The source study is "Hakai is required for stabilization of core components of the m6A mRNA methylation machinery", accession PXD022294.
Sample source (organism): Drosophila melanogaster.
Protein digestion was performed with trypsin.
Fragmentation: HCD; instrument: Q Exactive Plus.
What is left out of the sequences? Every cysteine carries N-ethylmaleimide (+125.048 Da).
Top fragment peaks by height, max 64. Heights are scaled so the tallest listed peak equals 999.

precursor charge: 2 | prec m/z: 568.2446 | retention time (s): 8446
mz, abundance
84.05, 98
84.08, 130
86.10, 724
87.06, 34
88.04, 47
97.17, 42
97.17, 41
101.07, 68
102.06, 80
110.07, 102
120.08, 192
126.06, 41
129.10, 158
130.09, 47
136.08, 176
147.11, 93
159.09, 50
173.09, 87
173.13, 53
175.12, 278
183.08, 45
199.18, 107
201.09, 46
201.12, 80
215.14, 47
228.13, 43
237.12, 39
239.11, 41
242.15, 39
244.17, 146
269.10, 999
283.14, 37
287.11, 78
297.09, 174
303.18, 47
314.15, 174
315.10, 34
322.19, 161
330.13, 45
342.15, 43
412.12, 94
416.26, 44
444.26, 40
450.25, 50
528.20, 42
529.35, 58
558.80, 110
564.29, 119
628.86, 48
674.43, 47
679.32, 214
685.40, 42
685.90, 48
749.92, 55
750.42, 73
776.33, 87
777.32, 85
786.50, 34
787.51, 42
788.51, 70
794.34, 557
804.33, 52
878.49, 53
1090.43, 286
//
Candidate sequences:
1. CLDDNQFR (high, 99%)
PTMs: only the fixed ones | Chemical formula: C47H70N14O17S | Calculated mass: 1134.4764 Da | Precursor mass error: -1.5 ppm | Bond coverage: 6 of 7 | From protein: 26S proteasome non-ATPase regulatory subunit 1 (Rpn2, Q9V3P6) | Residues: 141-148 | Taxon: Drosophila melanogaster | Precursor neutral mass: 1134.475 Da | Residues whose order the peaks leave open: C1-L2
Ions assigned: Imm-Q-17 84.05; Imm-L/I 86.10; Imm-N 87.06; Imm-D 88.04; Imm-Q 101.07; Imm-F 120.08; y1 175.12; a2 314.15; y2 322.19; b2 342.15; y3 450.25; y4 564.29; y5 679.32; y6-18 776.33; y6-17 777.32; y6 794.34